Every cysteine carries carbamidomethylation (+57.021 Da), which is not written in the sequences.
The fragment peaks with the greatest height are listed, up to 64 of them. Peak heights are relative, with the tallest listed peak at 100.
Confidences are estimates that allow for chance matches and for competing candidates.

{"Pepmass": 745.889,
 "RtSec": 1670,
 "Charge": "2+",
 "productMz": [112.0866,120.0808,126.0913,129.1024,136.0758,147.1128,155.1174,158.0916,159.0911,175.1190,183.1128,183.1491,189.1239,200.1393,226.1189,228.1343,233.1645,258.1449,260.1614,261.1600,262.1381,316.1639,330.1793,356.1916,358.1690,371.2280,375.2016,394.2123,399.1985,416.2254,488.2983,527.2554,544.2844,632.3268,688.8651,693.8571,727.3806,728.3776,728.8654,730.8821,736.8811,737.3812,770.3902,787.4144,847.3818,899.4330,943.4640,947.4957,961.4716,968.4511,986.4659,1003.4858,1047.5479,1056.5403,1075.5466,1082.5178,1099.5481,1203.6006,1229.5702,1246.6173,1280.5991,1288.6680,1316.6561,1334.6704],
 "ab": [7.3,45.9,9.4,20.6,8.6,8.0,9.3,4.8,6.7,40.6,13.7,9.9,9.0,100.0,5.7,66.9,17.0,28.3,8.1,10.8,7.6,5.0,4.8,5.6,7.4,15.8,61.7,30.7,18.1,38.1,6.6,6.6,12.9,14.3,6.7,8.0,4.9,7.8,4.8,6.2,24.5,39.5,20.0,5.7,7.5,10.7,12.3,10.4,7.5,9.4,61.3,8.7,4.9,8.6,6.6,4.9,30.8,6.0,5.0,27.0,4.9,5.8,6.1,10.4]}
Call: NLFISESRQPGSR
ID confidence: near certain, 99%
Molecular formula: C63H103N21O21 | Intensity explained: 71% | Measured neutral mass: 1489.763 Da
Fragment annotation: 112.09 = imm R-NH3, 120.08 = imm F, 158.09 = y1-NH3, 175.12 = y1, 200.14 = a2, 226.12 = internal QP, 228.13 = b2, 233.16 = internal LF-CO, 261.16 = internal LF, 375.20 = b3, 394.21 = y7++, 399.20 = y4-NH3, 416.23 = y4, 527.26 = y5-NH3, 544.28 = y5, 632.33 = y11++, 688.87 = y12++, 736.88 = p-H2O++, 737.38 = p-NH3++, 770.39 = y7-NH3, 787.41 = y7, 899.43 = y8-NH3, 947.50 = b8, 986.47 = y9-NH3, 1003.49 = y9, 1075.55 = b9, 1099.55 = y10-NH3, 1246.62 = y11-NH3, 1288.67 = a12, 1316.66 = b12

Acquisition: Experimental condition: run type: standard. The fragmentation method was HCD. Material: synthetic peptides.